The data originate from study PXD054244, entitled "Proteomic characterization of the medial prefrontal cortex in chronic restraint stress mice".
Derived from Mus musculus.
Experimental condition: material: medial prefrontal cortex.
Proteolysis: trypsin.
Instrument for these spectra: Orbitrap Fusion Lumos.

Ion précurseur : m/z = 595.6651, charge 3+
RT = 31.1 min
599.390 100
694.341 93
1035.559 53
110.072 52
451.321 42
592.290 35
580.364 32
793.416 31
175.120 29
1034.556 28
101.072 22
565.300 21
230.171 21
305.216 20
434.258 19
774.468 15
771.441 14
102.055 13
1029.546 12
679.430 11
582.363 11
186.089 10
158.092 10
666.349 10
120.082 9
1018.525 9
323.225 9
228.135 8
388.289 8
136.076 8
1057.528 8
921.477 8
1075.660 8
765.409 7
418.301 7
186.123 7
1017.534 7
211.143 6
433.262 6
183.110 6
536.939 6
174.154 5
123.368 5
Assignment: (+304.21)-EMEVQANVEK(+304.21), 99%
Mods: a TMTpro tag on the N-terminus and a TMTpro tag on K10 | Elemental formula: C64[13C]14H131N15[15N]4O25S | Calculated mass: 1783.9635 Da | Mass error: +5.6 ppm | Intensity explained: 38% | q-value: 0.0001 | Residues whose order the peaks leave open: A6-N7
Labelled peaks:
  694.341 b3+
  451.321 y1+
  580.364 y2+
  793.416 b4+
  101.072 Q immonium
  565.300 b2+
  305.216 cleaved tag
  434.258 b1+
  102.055 E immonium
  679.430 y3+
  666.349 a3+
  921.477 b5+